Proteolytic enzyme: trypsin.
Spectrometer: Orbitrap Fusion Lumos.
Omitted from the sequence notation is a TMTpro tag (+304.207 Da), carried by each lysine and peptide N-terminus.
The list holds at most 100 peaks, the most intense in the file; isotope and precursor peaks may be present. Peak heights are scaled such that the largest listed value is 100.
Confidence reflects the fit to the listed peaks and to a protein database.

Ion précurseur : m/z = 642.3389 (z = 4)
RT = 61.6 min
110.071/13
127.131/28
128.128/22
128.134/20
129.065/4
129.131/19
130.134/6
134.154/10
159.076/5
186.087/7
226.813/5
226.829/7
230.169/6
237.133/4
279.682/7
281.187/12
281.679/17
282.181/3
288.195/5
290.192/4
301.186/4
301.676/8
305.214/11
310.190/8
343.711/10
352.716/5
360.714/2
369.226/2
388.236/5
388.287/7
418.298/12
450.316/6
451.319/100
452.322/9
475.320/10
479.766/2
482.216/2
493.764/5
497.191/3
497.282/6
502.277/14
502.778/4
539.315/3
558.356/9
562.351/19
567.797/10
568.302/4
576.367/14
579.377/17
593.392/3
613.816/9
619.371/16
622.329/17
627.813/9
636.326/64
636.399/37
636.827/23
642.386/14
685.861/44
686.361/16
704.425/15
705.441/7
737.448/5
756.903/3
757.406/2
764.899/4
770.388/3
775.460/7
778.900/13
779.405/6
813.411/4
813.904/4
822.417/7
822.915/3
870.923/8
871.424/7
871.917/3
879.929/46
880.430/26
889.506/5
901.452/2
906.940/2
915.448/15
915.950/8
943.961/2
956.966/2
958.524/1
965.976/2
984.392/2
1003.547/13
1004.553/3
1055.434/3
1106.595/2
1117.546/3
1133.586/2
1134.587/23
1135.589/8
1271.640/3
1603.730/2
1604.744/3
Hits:
  LGTQANNMHVWSDATGQK, probability 99%
Chemical formula: C98[13C]14H178N28[15N]4O34S | Calculated monoisotopic mass: 2565.3255 Da | Bond coverage: 17 of 17 | Order not fixed by the main ion series: none
Assigned peaks: 451.319: y1, 636.326: b9^2+, 879.929: b13^2+, 685.861: b10^2+, 636.399: y3, 127.131: reporter ion, 880.430: b13^2+ M+1, 1134.587: b8, 636.827: b9^2+ M+1, 128.128: reporter ion, 128.134: reporter ion, 129.131: reporter ion, 562.351: y2-NH3, 281.679: y2-NH3^2+, 579.377: y2, 686.361: b10^2+ M+1, 619.371: y3-NH3, 915.448: b14^2+, 704.425: b4, 576.367: b3, 778.900: b11^2+, 110.071: H immonium, 1003.547: b7, 418.298: b1, 305.214: cleaved tag, 475.320: b2, 134.154: reporter ion, 452.322: y1 M+1, 558.356: b3-H2O, 627.813: b9-NH3^2+, 870.923: b13-H2O^2+, 310.190: y3-NH3^2+, 915.950: b14^2+ M+1, 1135.589: b8 M+1, 871.424: b13-H2O^2+ M+1, 186.087: internal AN, 775.460: b5, 822.417: b12^2+, 779.405: b11^2+ M+1, 130.134: reporter ion, 889.506: b6, 737.448: y4, 159.076: internal GT, 813.411: b12-H2O^2+, 290.192: y2^2+, 237.133: internal HV, 1004.553: b7 M+1, 770.388: b11-NH3^2+, 822.915: b12^2+ M+1, 282.181: y2-NH3^2+ M+1, 1271.640: b9, 497.191: internal NNMH, 871.917: b13-H2O^2+ M+2, 1106.595: a8, 956.966: b15-H2O^2+, 360.714: y4-NH3^2+, 369.226: y4^2+, 482.216: internal NMHV, 906.940: b14-NH3^2+, 965.976: b15^2+